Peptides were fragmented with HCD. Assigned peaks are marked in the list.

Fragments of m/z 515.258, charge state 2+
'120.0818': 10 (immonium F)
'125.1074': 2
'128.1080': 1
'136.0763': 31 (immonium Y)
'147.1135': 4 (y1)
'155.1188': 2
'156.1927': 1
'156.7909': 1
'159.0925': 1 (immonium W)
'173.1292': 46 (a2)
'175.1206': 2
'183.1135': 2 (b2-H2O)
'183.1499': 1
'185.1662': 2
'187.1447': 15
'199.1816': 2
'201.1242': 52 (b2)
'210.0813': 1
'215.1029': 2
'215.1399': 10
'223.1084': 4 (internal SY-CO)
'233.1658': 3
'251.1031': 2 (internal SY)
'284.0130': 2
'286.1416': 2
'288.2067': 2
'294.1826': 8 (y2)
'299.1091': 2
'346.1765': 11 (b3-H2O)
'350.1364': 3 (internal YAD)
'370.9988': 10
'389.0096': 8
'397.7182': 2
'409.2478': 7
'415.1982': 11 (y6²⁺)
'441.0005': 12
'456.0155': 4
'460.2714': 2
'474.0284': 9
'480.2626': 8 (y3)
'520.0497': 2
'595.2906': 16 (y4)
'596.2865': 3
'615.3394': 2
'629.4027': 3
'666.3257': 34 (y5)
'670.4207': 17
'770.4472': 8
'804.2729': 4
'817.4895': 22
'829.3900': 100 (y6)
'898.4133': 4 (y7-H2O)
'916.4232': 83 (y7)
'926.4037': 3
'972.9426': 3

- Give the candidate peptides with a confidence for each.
  1) LSYADWFK (confidence 0.99)

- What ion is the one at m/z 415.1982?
  What appears at m/z 415.1982 is y6²⁺, namely the last 6 residues (YADWFK), charge 2+.

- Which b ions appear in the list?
  b2.

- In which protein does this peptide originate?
  Fanconi anemia group A protein (FANCA, O15360), residues 446 to 453.